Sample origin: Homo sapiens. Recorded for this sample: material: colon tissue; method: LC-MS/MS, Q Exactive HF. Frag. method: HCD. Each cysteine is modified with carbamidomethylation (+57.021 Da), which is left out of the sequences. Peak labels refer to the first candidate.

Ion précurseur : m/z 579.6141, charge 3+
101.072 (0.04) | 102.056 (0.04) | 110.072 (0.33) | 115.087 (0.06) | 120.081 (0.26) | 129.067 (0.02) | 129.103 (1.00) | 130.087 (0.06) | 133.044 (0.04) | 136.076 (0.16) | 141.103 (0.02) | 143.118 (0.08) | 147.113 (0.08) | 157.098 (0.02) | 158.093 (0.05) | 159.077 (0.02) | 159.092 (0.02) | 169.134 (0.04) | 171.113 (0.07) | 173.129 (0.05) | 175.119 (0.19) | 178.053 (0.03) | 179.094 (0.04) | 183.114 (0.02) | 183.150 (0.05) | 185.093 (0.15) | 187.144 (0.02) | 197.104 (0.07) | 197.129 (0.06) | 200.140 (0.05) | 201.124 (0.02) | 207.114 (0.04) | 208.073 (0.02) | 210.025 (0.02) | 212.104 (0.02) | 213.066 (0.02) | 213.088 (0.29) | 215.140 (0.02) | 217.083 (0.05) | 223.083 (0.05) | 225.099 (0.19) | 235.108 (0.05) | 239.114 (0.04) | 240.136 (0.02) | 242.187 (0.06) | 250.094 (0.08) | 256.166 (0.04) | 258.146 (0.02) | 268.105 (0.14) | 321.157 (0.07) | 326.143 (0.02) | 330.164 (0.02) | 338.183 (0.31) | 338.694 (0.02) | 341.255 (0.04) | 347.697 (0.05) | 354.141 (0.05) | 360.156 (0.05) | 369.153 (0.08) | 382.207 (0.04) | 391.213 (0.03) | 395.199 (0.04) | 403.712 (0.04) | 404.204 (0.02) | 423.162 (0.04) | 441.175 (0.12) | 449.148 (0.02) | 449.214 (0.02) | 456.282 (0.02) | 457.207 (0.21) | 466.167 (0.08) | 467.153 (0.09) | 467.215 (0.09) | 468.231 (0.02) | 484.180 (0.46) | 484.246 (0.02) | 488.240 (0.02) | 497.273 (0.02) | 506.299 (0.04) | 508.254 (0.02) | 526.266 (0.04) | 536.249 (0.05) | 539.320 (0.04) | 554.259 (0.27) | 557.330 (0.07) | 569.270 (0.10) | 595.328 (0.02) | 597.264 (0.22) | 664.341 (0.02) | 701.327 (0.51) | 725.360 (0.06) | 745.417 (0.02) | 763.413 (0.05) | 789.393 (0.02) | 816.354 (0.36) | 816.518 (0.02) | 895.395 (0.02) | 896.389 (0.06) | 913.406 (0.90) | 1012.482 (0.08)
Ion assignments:
- 175.12: y1 +R
- 338.18: y2 +Y
- 554.26: y4 +SE
- 701.33: y5 +F
- 816.35: y6 +D
- 913.41: y7 +P
- 457.21: y7++
- 1012.48: y8 +V
- 268.11: b2 +[+43.0058]-SH
- 369.15: b3 +T
- 484.18: b4 +D
- 597.26: b5 +I
- 725.36: b6 +K
- 158.09: y1-NH3
- 321.16: y2-NH3
- 449.21: y3-H2O
- 536.25: y4-H2O
- 895.40: y7-H2O
- 896.39: y7-NH3
- 250.09: b2-H2O
- 466.17: b4-H2O
- 403.71: b7-H2O++
- 404.20: b7-NH3++
- 569.27: a5
- 169.13: internal VP-CO
- 185.09: internal PD-CO
- 197.13: internal VP
- 207.11: internal FS-CO
- 213.09: internal PD
- 217.08: internal TD
- 235.11: internal FS
- 239.11: internal HT
- 242.19: internal IK
- 341.26: internal IKV
- 354.14: internal HTD
- 360.16: internal PDF
- 456.28: internal DIKV
- 102.06: imm. E
- 110.07: imm. H
- 120.08: imm. F
- 136.08: imm. Y
Putative peptide: [+43.0058]-SHTDIKVPDFSEYR
Match probability: 0.99
Chemical formula: C76H113N21O26
Monoisotopic mass: 1735.8166 Da
Error: +2.2 ppm
Matched intensity: 65%
Backbone bonds with an ion: 11 of 13